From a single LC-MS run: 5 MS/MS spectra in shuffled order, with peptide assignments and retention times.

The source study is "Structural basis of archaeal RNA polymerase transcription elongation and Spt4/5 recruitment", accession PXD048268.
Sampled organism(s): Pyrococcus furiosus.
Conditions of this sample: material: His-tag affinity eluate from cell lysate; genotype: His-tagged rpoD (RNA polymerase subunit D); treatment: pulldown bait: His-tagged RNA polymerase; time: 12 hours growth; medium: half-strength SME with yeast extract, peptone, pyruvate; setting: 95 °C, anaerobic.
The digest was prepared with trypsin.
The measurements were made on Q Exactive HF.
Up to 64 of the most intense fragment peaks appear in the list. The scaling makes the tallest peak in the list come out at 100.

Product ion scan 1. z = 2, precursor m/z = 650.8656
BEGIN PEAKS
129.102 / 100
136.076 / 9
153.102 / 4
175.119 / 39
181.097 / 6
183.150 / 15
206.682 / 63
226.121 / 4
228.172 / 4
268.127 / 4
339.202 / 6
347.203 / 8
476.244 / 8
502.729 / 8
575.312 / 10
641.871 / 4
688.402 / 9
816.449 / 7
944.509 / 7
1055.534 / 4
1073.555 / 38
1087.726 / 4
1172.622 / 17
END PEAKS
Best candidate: KVEQQLVETAR (prob. 99%)
Assigned peaks:
BEGIN PEAKS
129.102 / 100 unassigned
136.076 / 9 unassigned
153.102 / 4 unassigned
175.119 / 39 y1
181.097 / 6 unassigned
183.150 / 15 unassigned
206.682 / 63 unassigned
226.121 / 4 unassigned
228.172 / 4 b2
268.127 / 4 unassigned
339.202 / 6 b3-H2O
347.203 / 8 y3
476.244 / 8 y4
502.729 / 8 unassigned
575.312 / 10 y5
641.871 / 4 unassigned
688.402 / 9 y6
816.449 / 7 y7
944.509 / 7 y8
1055.534 / 4 y9-H2O
1073.555 / 38 y9
1087.726 / 4 unassigned
1172.622 / 17 y10
END PEAKS
tR = 18.3 min

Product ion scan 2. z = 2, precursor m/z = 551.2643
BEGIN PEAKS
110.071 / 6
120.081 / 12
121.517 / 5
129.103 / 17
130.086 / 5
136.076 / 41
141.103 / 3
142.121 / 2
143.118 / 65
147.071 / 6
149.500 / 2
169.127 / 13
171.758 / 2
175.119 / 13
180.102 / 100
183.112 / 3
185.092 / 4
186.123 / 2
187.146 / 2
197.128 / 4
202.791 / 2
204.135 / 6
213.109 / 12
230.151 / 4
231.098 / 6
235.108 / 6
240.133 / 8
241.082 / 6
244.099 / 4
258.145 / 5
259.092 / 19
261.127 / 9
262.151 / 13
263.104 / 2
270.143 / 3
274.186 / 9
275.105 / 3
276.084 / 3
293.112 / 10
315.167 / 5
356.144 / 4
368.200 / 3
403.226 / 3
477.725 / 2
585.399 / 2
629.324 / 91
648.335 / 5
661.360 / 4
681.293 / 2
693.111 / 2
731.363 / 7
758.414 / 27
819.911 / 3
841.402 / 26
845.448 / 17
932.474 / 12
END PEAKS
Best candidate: LM[Oxidation]PDPEEVR (prob. 98%)
Assigned peaks:
BEGIN PEAKS
110.071 / 6 unassigned
120.081 / 12 unassigned
121.517 / 5 unassigned
129.103 / 17 unassigned
130.086 / 5 unassigned
136.076 / 41 unassigned
141.103 / 3 unassigned
142.121 / 2 unassigned
143.118 / 65 unassigned
147.071 / 6 unassigned
149.500 / 2 unassigned
169.127 / 13 unassigned
171.758 / 2 unassigned
175.119 / 13 y1
180.102 / 100 unassigned
183.112 / 3 unassigned
185.092 / 4 unassigned
186.123 / 2 unassigned
187.146 / 2 unassigned
197.128 / 4 b2-CH4SO
202.791 / 2 unassigned
204.135 / 6 unassigned
213.109 / 12 unassigned
230.151 / 4 unassigned
231.098 / 6 unassigned
235.108 / 6 unassigned
240.133 / 8 unassigned
241.082 / 6 unassigned
244.099 / 4 unassigned
258.145 / 5 unassigned
259.092 / 19 unassigned
261.127 / 9 b2
262.151 / 13 unassigned
263.104 / 2 unassigned
270.143 / 3 unassigned
274.186 / 9 y2
275.105 / 3 unassigned
276.084 / 3 unassigned
293.112 / 10 unassigned
315.167 / 5 y5 2+
356.144 / 4 int(PEE)
368.200 / 3 unassigned
403.226 / 3 y3
477.725 / 2 unassigned
585.399 / 2 unassigned
629.324 / 91 y5
648.335 / 5 unassigned
661.360 / 4 unassigned
681.293 / 2 b6-H2O
693.111 / 2 unassigned
731.363 / 7 unassigned
758.414 / 27 unassigned
819.911 / 3 unassigned
841.402 / 26 y7
845.448 / 17 unassigned
932.474 / 12 unassigned
END PEAKS
tR = 20.8 min

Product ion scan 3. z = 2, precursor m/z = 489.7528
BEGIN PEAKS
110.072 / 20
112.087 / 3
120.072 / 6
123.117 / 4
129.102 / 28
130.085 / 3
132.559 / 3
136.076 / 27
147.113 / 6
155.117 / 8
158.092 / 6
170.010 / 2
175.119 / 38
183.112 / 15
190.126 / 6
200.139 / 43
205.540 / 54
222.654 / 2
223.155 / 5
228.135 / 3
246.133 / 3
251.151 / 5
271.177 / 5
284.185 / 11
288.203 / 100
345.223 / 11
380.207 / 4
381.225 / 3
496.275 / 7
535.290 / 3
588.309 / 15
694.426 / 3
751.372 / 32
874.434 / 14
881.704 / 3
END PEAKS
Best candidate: NLYNEGIR (prob. 95%)
Assigned peaks:
BEGIN PEAKS
110.072 / 20 unassigned
112.087 / 3 Imm-R-NH3
120.072 / 6 unassigned
123.117 / 4 unassigned
129.102 / 28 unassigned
130.085 / 3 unassigned
132.559 / 3 unassigned
136.076 / 27 Imm-Y
147.113 / 6 unassigned
155.117 / 8 unassigned
158.092 / 6 y1-NH3
170.010 / 2 unassigned
175.119 / 38 y1
183.112 / 15 unassigned
190.126 / 6 unassigned
200.139 / 43 a2
205.540 / 54 unassigned
222.654 / 2 unassigned
223.155 / 5 unassigned
228.135 / 3 b2
246.133 / 3 unassigned
251.151 / 5 unassigned
271.177 / 5 y2-NH3
284.185 / 11 unassigned
288.203 / 100 y2
345.223 / 11 y3
380.207 / 4 unassigned
381.225 / 3 unassigned
496.275 / 7 unassigned
535.290 / 3 unassigned
588.309 / 15 y5
694.426 / 3 unassigned
751.372 / 32 y6
874.434 / 14 unassigned
881.704 / 3 unassigned
END PEAKS
tR = 22.5 min

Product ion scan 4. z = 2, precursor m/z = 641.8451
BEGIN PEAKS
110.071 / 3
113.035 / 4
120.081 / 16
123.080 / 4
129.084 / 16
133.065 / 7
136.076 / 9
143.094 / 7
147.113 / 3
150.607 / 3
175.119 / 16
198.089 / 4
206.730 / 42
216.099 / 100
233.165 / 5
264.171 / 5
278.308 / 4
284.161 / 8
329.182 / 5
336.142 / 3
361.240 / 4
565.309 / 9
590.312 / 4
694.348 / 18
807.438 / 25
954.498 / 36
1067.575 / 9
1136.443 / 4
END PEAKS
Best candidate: TNIFIENLYR (prob. 99%)
Assigned peaks:
BEGIN PEAKS
110.071 / 3 unassigned
113.035 / 4 unassigned
120.081 / 16 Imm-F
123.080 / 4 unassigned
129.084 / 16 unassigned
133.065 / 7 unassigned
136.076 / 9 Imm-Y
143.094 / 7 unassigned
147.113 / 3 unassigned
150.607 / 3 unassigned
175.119 / 16 y1
198.089 / 4 b2-H2O
206.730 / 42 unassigned
216.099 / 100 b2
233.165 / 5 unassigned
264.171 / 5 unassigned
278.308 / 4 unassigned
284.161 / 8 unassigned
329.182 / 5 b3
336.142 / 3 unassigned
361.240 / 4 unassigned
565.309 / 9 y4
590.312 / 4 unassigned
694.348 / 18 y5
807.438 / 25 y6
954.498 / 36 y7
1067.575 / 9 y8
1136.443 / 4 unassigned
END PEAKS
tR = 41.3 min

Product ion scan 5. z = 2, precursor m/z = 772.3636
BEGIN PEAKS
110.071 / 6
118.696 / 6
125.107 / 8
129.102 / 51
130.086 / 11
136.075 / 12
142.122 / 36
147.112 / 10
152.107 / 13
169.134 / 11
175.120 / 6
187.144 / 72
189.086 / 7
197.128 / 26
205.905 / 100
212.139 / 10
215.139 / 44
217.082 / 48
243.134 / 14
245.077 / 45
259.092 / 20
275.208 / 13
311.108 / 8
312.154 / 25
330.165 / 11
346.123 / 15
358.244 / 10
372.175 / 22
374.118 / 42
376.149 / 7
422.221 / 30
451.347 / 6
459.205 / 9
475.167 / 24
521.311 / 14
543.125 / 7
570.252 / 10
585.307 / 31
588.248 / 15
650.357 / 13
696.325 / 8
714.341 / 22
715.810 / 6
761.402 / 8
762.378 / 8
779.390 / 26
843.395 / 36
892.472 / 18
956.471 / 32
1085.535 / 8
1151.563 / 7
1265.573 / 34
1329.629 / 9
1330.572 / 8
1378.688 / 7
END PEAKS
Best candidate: LTDEEIEEYM[Oxidation]KK (prob. 99%)
Assigned peaks:
BEGIN PEAKS
110.071 / 6 unassigned
118.696 / 6 unassigned
125.107 / 8 unassigned
129.102 / 51 y1-H2O
130.086 / 11 y1-NH3
136.075 / 12 Imm-Y
142.122 / 36 unassigned
147.112 / 10 y1
152.107 / 13 unassigned
169.134 / 11 unassigned
175.120 / 6 unassigned
187.144 / 72 a2
189.086 / 7 unassigned
197.128 / 26 b2-H2O
205.905 / 100 unassigned
212.139 / 10 unassigned
215.139 / 44 b2
217.082 / 48 unassigned
243.134 / 14 unassigned
245.077 / 45 unassigned
259.092 / 20 unassigned
275.208 / 13 y2
311.108 / 8 unassigned
312.154 / 25 b3-H2O
330.165 / 11 b3
346.123 / 15 int(TDE)
358.244 / 10 y3-CH4SO
372.175 / 22 int(EEI)
374.118 / 42 int(DEE)
376.149 / 7 unassigned
422.221 / 30 unassigned
451.347 / 6 unassigned
459.205 / 9 b4
475.167 / 24 int(TDEE)
521.311 / 14 y4-CH4SO
543.125 / 7 unassigned
570.252 / 10 unassigned
585.307 / 31 y4
588.248 / 15 b5
650.357 / 13 unassigned
696.325 / 8 y5-H2O
714.341 / 22 y5
715.810 / 6 y11 2+
761.402 / 8 unassigned
762.378 / 8 unassigned
779.390 / 26 y6-CH4SO
843.395 / 36 y6
892.472 / 18 y7-CH4SO
956.471 / 32 y7
1085.535 / 8 y8
1151.563 / 7 unassigned
1265.573 / 34 unassigned
1329.629 / 9 unassigned
1330.572 / 8 unassigned
1378.688 / 7 unassigned
END PEAKS
tR = 23.7 min